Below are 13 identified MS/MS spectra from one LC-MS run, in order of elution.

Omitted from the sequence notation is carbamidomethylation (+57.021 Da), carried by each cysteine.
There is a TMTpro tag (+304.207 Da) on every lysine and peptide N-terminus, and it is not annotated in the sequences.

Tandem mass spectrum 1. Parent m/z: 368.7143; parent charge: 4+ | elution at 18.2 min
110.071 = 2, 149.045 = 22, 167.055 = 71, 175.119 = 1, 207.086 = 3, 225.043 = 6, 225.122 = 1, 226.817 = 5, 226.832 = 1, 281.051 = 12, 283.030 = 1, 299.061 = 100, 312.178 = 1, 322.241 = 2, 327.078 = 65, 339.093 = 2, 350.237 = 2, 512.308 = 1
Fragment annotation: imm H (110.071), y1 (175.119), y3++ (225.122), y2 (312.178), b4++ (512.308)
Sequence: GKNDHHR - 90%
Modifications: only the fixed ones; Formula: C50[13C]14H104N18[15N]4O17; Theoretical neutral mass: 1470.8301 Da

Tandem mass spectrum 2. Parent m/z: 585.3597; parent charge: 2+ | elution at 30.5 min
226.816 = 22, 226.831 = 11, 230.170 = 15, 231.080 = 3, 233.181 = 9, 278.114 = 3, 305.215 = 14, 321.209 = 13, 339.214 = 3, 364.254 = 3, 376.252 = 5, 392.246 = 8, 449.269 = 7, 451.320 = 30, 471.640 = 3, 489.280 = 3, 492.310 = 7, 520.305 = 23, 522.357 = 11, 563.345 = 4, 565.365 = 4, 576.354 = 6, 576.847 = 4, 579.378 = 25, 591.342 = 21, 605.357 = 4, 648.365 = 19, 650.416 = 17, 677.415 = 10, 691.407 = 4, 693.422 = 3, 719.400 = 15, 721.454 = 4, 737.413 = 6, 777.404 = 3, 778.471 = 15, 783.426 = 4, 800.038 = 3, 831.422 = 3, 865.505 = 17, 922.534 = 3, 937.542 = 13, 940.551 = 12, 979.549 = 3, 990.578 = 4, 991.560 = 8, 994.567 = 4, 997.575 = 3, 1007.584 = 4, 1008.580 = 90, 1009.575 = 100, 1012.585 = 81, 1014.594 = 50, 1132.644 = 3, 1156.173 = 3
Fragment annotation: tag ion (305.215), a1 (364.254), b1 (392.246), b2 (449.269), y1 (451.320), a3 (492.310), b3 (520.305), y2 (522.357), a4 (563.345), p-H2O++ (576.354), p-NH3++ (576.847), y3 (579.378), b4 (591.342), b5 (648.365), y4 (650.416), a6 (691.407), b6 (719.400), y5 (721.454), y6 (778.471)
Sequence: SGAAGAK - 99%
Modifications: only the fixed ones; Formula: C38[13C]14H90N10[15N]4O15; Theoretical neutral mass: 1168.7061 Da

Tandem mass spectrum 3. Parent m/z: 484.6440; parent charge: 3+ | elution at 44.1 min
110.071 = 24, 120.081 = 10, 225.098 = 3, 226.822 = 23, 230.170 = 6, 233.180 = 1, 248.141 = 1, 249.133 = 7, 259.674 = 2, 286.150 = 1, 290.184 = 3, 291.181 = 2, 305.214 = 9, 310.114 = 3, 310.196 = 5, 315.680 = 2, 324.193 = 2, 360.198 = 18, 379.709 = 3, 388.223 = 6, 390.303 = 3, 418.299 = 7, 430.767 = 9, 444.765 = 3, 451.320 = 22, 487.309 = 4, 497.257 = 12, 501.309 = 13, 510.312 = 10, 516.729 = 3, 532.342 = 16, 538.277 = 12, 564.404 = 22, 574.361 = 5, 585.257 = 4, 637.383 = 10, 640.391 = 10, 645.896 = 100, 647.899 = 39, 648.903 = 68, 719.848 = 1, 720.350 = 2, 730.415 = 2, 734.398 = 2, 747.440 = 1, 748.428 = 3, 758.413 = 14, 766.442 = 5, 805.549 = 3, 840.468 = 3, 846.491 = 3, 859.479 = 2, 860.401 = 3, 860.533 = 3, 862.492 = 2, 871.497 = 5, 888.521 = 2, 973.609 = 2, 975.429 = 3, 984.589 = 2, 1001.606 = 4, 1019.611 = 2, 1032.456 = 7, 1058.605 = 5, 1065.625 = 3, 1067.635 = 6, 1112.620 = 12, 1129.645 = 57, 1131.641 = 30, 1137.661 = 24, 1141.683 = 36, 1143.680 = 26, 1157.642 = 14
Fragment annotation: b2++ (259.674), tag ion (305.214), b3-NH3++ (315.680), b3++ (324.193), b4-NH3++ (379.709), b4++ (388.223), b5++ (444.765), y1 (451.320), b6++ (501.309), y2 (564.404), b4-NH3 (758.413), y4 (805.549), a5 (860.533), b5-NH3 (871.497), b5 (888.521), a6 (973.609), b6-NH3 (984.589), b6 (1001.606)
Sequence: GREQILK - 90%
Modifications: only the fixed ones; Formula: C52[13C]14H116N14[15N]4O17; Theoretical neutral mass: 1450.9117 Da
Looks chimeric with: LNFSHGDYAEHGQR, 4+, precursor 484.49. Ions: y3 (360.198), y4 (497.257), b2 (532.342), b4 (766.442), y7 (860.401), y8 (975.429), y9 (1032.456)

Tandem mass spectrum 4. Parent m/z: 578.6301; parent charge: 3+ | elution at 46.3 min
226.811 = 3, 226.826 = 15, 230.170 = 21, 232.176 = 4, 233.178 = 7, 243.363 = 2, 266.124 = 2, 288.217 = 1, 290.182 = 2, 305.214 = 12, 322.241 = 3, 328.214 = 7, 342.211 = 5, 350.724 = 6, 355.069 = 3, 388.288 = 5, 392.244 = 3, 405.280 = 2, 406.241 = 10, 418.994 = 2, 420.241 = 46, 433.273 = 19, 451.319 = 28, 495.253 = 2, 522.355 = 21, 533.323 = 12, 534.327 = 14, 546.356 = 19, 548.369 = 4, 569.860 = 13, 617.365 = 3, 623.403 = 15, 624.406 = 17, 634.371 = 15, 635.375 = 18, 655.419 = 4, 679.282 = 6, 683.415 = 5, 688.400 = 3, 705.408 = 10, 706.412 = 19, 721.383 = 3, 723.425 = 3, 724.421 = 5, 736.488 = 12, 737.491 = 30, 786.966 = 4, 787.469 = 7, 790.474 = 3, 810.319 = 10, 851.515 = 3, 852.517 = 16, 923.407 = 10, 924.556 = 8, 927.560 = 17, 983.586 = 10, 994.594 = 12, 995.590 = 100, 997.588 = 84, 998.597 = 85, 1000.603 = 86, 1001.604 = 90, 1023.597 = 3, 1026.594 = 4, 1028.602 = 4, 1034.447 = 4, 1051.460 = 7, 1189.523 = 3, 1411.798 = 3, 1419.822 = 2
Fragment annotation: tag ion (305.214), b3++ (342.211), a1 (405.280), b4++ (406.241), b1 (433.273), b2 (546.356), a3 (655.419), y5 (679.282), b3 (683.415), y6 (810.319), y7 (923.407), b5 (924.556), y8-NH3 (1034.447), y8 (1051.460)
Sequence: QIHQLMENCTR - 90%
Modifications: only the fixed ones; Formula: C65[13C]7H121N21[15N]2O22S2; Theoretical neutral mass: 1732.8673 Da

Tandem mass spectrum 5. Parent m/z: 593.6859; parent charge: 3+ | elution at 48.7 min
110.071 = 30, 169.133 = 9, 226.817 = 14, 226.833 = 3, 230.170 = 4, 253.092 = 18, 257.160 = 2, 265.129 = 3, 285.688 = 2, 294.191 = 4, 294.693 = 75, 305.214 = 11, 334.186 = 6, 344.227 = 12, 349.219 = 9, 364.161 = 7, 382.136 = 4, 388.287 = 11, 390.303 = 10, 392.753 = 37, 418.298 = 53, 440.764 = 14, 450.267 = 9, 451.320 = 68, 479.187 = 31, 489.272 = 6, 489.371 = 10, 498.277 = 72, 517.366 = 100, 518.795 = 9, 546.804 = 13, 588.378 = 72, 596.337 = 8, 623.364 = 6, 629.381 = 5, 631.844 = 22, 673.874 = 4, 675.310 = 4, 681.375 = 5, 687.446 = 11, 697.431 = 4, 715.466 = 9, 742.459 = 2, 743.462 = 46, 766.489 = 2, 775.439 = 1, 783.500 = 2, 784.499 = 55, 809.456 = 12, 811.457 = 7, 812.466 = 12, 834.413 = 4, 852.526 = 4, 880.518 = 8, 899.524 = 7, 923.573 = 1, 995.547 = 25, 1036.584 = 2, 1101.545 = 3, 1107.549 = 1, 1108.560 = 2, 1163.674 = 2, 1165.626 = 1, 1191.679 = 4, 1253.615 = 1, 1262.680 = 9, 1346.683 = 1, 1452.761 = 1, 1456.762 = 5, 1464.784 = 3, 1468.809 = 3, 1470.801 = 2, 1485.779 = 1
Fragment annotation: imm H (110.071), internal HD (253.092), y2++ (294.693), tag ion (305.214), internal PVH (334.186), y3++ (344.227), internal PEH (364.161), internal EHD (382.136), a1 (390.303), y4++ (392.753), b1 (418.298), b5++ (440.764), y5++ (450.267), y1 (451.320), internal PEHD (479.187), b6-H2O++ (489.272), a2 (489.371), b6++ (498.277), b2 (517.366), y6++ (518.795), b7++ (546.804), y2 (588.378), b8++ (596.337), y8++ (631.844), internal PEHDPV (675.310), y9++ (681.375), y3 (687.446), a4 (715.466), b4 (743.462), y4-H2O (766.489), y4 (784.499), a5 (852.526), b5 (880.518), y5 (899.524), b6 (995.547), y6 (1036.584), y7 (1165.626), y8 (1262.680)
Sequence: LVPEHDPVHK - 99%
Modifications: only the fixed ones; Formula: C69[13C]14H133N17[15N]4O21; Theoretical neutral mass: 1778.0336 Da

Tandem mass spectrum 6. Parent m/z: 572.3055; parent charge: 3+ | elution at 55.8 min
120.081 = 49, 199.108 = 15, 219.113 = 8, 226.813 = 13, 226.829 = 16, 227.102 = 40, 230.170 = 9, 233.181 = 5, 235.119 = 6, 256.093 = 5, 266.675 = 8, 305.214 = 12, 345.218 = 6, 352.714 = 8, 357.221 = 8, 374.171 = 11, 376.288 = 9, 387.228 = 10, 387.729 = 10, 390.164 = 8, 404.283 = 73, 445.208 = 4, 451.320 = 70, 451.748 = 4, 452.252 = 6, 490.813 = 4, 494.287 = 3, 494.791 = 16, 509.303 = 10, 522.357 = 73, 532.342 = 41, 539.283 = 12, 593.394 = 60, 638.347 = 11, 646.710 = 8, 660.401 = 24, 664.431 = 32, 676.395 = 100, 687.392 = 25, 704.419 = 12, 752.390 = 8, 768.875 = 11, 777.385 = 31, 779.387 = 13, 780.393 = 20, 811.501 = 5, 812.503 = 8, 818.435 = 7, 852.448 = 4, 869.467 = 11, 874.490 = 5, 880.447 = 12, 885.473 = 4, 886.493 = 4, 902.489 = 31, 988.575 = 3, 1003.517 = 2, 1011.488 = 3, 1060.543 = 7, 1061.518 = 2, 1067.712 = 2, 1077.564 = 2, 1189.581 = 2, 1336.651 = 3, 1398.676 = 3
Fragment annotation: imm F (120.081), tag ion (305.214), y5++ (352.714), y3 (494.287), b2 (509.303), y9++ (539.283), b3 (638.347), y5-NH3 (687.392), y5 (704.419), b5 (752.390), y6-NH3 (818.435), a6 (852.448), b6 (880.447), y8-NH3 (1003.517), b7 (1011.488), y9-NH3 (1060.543), y9 (1077.564), y10-NH3 (1189.581), y11-NH3 (1336.651)
Sequence: GFEGGQMPLYRR - 99%
Modifications: only the fixed ones; Formula: C70[13C]7H120N20[15N]2O20S; Theoretical neutral mass: 1713.8945 Da

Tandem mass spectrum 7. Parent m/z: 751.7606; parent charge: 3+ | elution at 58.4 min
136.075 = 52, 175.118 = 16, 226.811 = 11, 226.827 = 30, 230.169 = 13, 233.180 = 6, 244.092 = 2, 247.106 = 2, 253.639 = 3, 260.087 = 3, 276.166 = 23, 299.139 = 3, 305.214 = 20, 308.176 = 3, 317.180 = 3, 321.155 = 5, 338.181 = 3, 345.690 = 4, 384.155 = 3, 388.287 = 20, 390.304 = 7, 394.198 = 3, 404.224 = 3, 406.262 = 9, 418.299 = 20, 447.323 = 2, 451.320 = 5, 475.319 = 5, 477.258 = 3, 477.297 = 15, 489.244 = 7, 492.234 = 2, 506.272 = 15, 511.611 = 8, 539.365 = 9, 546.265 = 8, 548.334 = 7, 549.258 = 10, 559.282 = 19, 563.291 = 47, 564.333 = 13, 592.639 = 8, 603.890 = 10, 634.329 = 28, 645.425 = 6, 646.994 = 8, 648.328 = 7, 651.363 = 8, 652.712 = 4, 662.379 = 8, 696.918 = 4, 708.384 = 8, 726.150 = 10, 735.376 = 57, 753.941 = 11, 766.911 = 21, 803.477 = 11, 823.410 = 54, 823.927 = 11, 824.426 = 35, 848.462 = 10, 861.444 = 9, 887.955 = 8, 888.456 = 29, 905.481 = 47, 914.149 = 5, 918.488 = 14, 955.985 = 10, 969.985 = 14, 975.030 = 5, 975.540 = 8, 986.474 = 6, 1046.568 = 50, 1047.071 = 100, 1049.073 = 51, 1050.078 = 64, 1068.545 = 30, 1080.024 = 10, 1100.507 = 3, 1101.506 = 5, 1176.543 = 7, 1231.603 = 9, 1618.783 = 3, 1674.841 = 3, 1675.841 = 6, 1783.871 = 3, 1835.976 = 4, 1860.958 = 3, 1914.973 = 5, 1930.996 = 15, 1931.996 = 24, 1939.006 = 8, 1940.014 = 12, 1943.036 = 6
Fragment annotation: y1 (175.118), y2 (276.166), tag ion (305.214), a1 (390.304), b1 (418.299), a2 (447.323), b2 (475.319), y4 (492.234), b5++ (539.365), y5 (549.258), b6++ (603.890), b4 (645.425), y6 (648.328), b8++ (696.918), b9++ (753.941), b10++ (803.477), y8 (861.444), y15++ (918.488), y11 (1176.543), y15 (1835.976)
Sequence: IGAVKEGENVVGSETR - 90%
Modifications: only the fixed ones; Formula: C84[13C]14H167N23[15N]4O32; Theoretical neutral mass: 2252.2622 Da

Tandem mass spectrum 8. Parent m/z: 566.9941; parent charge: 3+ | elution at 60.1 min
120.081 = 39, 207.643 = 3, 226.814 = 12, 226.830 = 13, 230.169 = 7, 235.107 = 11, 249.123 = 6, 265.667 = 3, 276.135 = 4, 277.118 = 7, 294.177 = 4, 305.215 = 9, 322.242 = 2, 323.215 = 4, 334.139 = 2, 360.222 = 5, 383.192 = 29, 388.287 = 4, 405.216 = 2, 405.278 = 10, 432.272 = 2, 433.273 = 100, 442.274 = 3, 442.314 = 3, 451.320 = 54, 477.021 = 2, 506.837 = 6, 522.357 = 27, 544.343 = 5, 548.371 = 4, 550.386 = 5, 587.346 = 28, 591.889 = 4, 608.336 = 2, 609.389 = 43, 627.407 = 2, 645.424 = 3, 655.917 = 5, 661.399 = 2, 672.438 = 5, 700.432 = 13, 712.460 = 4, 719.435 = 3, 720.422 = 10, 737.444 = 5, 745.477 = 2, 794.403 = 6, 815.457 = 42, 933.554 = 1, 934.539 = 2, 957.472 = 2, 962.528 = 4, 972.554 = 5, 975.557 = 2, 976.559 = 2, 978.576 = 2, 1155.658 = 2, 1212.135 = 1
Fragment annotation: imm F (120.081), internal FQ (276.135), tag ion (305.215), y4-H2O++ (360.222), internal PGLD (383.192), a1 (405.278), b1 (433.273), y1 (451.320), y2 (522.357), b3 (587.346), y3 (609.389), a4 (672.438), b4 (700.432), y4-H2O (719.435), y4-NH3 (720.422), y4 (737.444), b5 (815.457), b6 (962.528)
Sequence: QPGLDFQSAK - 99%
Modifications: only the fixed ones; Formula: C64[13C]14H125N15[15N]4O22; Theoretical neutral mass: 1697.9598 Da
Looks chimeric with: TMAADYVPPK, 3+, precursor 567.66. Ions: y2 (548.371), b3 (608.336), y3 (645.424), b5 (794.403), b6 (957.472)

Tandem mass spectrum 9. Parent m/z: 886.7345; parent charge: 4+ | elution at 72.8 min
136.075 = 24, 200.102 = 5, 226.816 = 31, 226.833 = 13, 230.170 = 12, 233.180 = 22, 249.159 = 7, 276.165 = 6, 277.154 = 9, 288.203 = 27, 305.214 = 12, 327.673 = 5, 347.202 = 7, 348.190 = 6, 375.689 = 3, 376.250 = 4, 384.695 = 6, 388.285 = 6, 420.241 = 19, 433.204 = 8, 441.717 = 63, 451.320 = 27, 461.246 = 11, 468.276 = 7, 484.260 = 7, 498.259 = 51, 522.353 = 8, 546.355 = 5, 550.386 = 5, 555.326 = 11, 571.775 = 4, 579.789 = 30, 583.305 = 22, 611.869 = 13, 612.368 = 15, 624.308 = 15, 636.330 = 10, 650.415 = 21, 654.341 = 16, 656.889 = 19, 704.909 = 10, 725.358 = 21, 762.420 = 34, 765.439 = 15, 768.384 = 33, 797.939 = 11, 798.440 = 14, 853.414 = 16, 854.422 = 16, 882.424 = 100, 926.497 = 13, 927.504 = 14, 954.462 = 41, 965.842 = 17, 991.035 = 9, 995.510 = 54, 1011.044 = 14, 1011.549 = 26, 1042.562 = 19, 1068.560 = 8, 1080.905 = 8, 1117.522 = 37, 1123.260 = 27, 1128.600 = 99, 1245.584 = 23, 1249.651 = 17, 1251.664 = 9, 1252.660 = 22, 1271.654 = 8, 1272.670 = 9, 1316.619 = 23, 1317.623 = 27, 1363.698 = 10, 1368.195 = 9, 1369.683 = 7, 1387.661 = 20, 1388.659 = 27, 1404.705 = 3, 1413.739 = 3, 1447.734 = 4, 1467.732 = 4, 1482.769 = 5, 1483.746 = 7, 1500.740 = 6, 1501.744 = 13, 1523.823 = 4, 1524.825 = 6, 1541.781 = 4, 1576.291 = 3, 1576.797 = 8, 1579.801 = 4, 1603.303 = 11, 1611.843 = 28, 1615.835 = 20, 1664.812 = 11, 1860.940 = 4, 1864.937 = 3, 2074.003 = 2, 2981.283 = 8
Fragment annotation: tag ion (305.214), b1 (420.241), y1 (451.320), y2 (522.353), b5++ (555.326), b6++ (611.869), b6++ isotope (612.368), y3 (650.415), y6++ (656.889), b7++ (704.909), b8++ (762.420), y4 (765.439), b9++ (797.939), b9++ isotope (798.440), b12++ (926.497), y13++ (1011.044), y13++ isotope (1011.549), y14++ (1068.560), b18++ (1447.734), b8 (1523.823), b8 isotope (1524.825)
Sequence: DAGEKLWDAVTGQHDKDDQAK - 90%
Modifications: only the fixed ones; Formula: C130[13C]28H251N33[15N]8O49; Theoretical neutral mass: 3542.9112 Da
Looks chimeric with: YDANNIYLAAQYTQTYNATR, 3+, precursor 886.77. Ions: y2 (276.165), y3 (347.202), y4 (461.246), b2 (583.305), y5 (624.308), b3 (654.341), y6 (725.358), b4 (768.384), y7 (853.414), b5 (882.424), y8 (954.462), b6 (995.510), y9 (1117.522), y10 (1245.584), b8 (1271.654), y11 (1316.619), y12 (1387.661), b10 (1413.739), y13 (1500.740), b11 (1541.781)

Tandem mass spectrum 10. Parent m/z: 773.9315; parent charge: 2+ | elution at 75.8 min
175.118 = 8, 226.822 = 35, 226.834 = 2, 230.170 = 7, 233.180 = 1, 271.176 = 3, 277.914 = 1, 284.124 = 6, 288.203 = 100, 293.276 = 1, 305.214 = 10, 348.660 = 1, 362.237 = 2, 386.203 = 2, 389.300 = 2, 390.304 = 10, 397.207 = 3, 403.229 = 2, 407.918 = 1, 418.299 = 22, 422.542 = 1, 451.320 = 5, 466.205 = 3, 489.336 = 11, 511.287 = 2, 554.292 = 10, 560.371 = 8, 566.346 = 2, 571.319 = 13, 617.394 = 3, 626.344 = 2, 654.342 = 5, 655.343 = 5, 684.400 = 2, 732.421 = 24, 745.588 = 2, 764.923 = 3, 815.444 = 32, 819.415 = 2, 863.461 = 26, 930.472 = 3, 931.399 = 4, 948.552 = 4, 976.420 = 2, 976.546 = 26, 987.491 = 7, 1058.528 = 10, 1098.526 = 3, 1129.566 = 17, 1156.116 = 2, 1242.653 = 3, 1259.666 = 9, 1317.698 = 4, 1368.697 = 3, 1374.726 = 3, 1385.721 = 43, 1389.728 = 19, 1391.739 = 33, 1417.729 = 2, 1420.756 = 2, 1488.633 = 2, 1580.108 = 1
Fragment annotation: y1 (175.118), y2-NH3 (271.176), internal PAD (284.124), y2 (288.203), tag ion (305.214), y3-NH3 (386.203), a1 (390.304), internal IPAD (397.207), y3 (403.229), b1 (418.299), b2 (489.336), y5-NH3 (554.292), b3 (560.371), y5 (571.319), b4 (617.394), y6 (684.400), b5 (732.421), p-H2O++ (764.923), y7 (815.444), b6 (863.461), y8 (930.472), a7 (948.552), b7 (976.546), y9 (987.491), y10 (1058.528), y11 (1129.566), b10 (1259.666)
Sequence: LAAGDMIPADLR - 99%
Modifications: only the fixed ones; Formula: C61[13C]7H116N16[15N]2O20S; Theoretical neutral mass: 1545.8510 Da

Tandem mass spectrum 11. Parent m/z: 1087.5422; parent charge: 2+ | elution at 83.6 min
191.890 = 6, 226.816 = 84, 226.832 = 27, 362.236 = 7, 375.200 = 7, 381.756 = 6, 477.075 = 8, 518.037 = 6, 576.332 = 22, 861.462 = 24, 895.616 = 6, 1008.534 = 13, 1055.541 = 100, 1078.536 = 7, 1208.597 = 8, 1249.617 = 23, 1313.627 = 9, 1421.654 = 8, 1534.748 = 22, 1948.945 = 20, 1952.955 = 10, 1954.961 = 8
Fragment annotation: b1 (362.236), y3 (375.200), b3 (576.332), b6 (861.462), b7 (1008.534), p-CH4SO++ (1055.541), p-H2O++ (1078.536), y11-CH4SO (1249.617), y11 (1313.627), y14-CH4SO (1534.748)
Sequence: GVDLGDFPVM[+15.9949]TFAEAER - 90%
Modifications: oxidation on M10; Formula: C90[13C]7H149N21[15N]2O31S; Theoretical neutral mass: 2173.0686 Da

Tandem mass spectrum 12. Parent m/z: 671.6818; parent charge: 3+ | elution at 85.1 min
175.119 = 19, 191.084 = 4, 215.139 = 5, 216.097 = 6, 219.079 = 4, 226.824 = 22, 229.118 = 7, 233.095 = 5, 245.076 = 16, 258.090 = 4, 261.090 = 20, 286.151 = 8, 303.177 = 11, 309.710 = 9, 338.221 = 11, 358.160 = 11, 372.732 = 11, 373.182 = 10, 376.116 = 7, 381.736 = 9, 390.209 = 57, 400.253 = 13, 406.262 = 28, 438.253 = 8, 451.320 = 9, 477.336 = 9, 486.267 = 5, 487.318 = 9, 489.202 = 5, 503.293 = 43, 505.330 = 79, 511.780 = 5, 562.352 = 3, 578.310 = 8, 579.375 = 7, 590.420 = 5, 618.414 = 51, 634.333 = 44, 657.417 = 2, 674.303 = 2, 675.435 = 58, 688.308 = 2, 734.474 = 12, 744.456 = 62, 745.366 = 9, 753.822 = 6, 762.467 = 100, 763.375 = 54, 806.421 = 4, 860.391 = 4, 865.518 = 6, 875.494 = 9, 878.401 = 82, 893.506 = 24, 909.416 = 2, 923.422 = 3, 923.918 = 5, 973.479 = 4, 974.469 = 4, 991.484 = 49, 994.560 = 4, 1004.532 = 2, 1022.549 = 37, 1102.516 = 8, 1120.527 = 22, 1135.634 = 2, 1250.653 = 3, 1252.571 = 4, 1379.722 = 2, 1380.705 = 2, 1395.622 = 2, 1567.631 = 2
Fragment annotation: y1 (175.119), internal SM-CO (191.084), internal SQ (216.097), internal SM (219.079), internal LD (229.118), internal ME-CO (233.095), internal DE (245.076), internal ME (261.090), y2-NH3 (286.151), y2 (303.177), internal ELD (358.160), y3-NH3 (373.182), internal DEM (376.116), y3 (390.209), b1 (406.262), a2 (477.336), y4-NH3 (486.267), b2-H2O (487.318), internal MELD (489.202), y4 (503.293), b2 (505.330), a3 (590.420), b3 (618.414), y5 (634.333), b4 (675.435), a5 (734.474), b5-H2O (744.456), y6-H2O (745.366), b5 (762.467), y6 (763.375), y7-H2O (860.391), b6-H2O (875.494), y7 (878.401), b6 (893.506), y8-H2O (973.479), y8 (991.484), a7 (994.560), b7-H2O (1004.532), b7 (1022.549), y9-H2O (1102.516), y9 (1120.527), b8 (1135.634), b9 (1250.653), y12 (1395.622)
Sequence: TVLGSMELDEMLSQR - 99%
Modifications: only the fixed ones; Formula: C78[13C]7H146N20[15N]2O29S2; Theoretical neutral mass: 2012.0243 Da

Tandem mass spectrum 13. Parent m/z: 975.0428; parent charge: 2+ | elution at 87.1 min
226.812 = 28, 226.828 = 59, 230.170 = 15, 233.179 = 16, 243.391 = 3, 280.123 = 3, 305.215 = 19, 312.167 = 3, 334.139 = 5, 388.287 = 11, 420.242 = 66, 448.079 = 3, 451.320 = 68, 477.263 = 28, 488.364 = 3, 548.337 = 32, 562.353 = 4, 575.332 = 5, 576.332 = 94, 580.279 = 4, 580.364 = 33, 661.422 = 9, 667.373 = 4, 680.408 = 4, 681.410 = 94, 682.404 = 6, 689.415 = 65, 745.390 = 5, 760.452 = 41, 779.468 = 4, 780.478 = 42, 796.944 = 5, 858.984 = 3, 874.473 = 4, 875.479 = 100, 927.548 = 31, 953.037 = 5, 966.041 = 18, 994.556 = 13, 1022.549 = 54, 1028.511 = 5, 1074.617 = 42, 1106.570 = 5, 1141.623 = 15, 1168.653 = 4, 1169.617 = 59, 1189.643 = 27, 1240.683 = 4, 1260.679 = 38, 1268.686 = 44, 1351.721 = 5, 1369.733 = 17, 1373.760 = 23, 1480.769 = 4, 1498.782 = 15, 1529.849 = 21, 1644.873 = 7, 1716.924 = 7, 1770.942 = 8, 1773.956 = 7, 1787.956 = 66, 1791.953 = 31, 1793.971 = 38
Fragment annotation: tag ion (305.215), internal ADF (334.139), b1 (420.242), y1 (451.320), b2 (477.263), a3 (548.337), y2-H2O (562.353), b3 (576.332), y2 (580.364), a4 (661.422), y3 (681.410), b4 (689.415), b5 (760.452), y4 (780.478), b6 (875.479), y5 (927.548), p-H2O++ (966.041), a7 (994.556), b7 (1022.549), y6 (1074.617), a8 (1141.623), b8 (1169.617), y7 (1189.643), a9 (1240.683), y8 (1260.679), b9 (1268.686), b10-H2O (1351.721), b10 (1369.733), y9 (1373.760), b11-H2O (1480.769), b11 (1498.782), y11 (1529.849)
Sequence: DGVIADFFVTEK - 99%
Modifications: only the fixed ones; Formula: C78[13C]14H143N15[15N]4O26; Theoretical neutral mass: 1948.0803 Da

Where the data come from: The sample was digested using trypsin. Source instrument: Orbitrap Fusion Lumos.